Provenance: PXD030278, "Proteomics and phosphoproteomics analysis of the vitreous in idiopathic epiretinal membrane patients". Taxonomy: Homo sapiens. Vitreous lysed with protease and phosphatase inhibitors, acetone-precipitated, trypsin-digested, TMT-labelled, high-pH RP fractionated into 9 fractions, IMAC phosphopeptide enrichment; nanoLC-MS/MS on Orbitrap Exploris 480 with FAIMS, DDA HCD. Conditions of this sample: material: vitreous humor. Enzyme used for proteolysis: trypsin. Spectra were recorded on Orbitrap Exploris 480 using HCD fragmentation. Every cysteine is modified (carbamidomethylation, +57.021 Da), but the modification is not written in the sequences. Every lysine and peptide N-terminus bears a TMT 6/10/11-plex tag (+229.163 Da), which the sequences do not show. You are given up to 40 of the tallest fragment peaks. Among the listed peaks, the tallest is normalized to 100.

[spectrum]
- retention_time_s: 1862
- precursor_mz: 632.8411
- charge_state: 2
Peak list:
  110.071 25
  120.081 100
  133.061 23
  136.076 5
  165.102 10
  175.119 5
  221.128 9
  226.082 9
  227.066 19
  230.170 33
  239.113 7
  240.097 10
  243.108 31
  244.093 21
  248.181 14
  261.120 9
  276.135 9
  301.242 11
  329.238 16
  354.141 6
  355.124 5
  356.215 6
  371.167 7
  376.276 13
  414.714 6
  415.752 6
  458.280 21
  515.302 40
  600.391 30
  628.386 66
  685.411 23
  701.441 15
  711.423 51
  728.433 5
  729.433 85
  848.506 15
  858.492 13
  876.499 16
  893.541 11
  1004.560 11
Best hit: VEGLTFQQN - high
Molecular formula: C53[13C]4H90N13[15N]O18; Calculated monoisotopic mass: 1263.6662 Da; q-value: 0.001; Measured neutral mass: 1263.668 Da; Peptide ends: one end was not made by the enzyme; Order taken from the database: none
Annotation: 133.061: y_1, 261.120: y_2, 329.238: b_1, 458.280: b_2, 515.302: b_3, 628.386: b_4, 729.433: b_5, 876.499: b_6, 1004.560: b_7, 243.108: y_2-18, 244.093: y_2-17, 371.167: y_3-18, 711.423: b_5-18, 858.492: b_6-18, 301.242: a_1, 600.391: a_4, 701.441: a_5, 848.506: a_6, 276.135: FQ internal, 120.081: immonium F, 230.170: cleaved tag